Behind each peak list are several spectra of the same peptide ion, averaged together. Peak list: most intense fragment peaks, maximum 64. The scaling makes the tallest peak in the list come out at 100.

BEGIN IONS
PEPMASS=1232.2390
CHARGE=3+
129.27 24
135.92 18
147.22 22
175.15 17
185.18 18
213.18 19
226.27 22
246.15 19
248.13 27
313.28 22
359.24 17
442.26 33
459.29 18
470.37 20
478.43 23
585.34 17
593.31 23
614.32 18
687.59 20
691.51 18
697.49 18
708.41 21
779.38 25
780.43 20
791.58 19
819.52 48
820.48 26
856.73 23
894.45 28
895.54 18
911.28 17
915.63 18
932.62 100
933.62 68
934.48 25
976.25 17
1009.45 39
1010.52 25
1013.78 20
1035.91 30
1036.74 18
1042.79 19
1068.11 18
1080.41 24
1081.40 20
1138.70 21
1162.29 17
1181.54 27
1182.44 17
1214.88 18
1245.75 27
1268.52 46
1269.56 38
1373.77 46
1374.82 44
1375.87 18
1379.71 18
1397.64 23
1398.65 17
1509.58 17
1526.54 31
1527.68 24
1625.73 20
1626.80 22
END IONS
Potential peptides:
1. LAQLQHQLPTNEPGALMNLVEESTADDADDDDTK [confident]
Modifications: none | Molecular formula: C153H244N42O62S | Matched intensity: 66% | Bonds covered: 21 of 33 | Order taken from the database: L1-A2, L4-H6, P9-E12, P13-L16, M17-L19
Matched peaks:
  932.62 b8
  933.62 b8+i
  819.52 b7
  1373.77 b12
  1268.52 y12
  1374.82 b12+i
  1009.45 y9
  1269.56 y12+i
  1526.54 y14
  1035.91 b19(2+)
  894.45 y8
  248.13 y2
  1181.54 y11
  820.48 b7+i
  1010.52 y9+i
  779.38 y7
  1080.41 y10
  129.27 y1-H2O
  1527.68 y14+i
  478.43 y4
  1397.64 y13
  856.73 b16(2+)
  593.31 y5
  313.28 b3
  147.22 y1
  708.41 y6
  1081.40 y10+i
  687.59 b12(2+)
  1625.73 y15
  691.51 b6
  895.54 y8+i
  915.63 b8-NH3
  185.18 b2
  1509.58 y14-NH3
  1182.44 y11+i
  1398.65 y13+i

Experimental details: Origin (species): Zea mays. The method of fragmentation was HCD. Fragment tolerance: 0.5 m/z.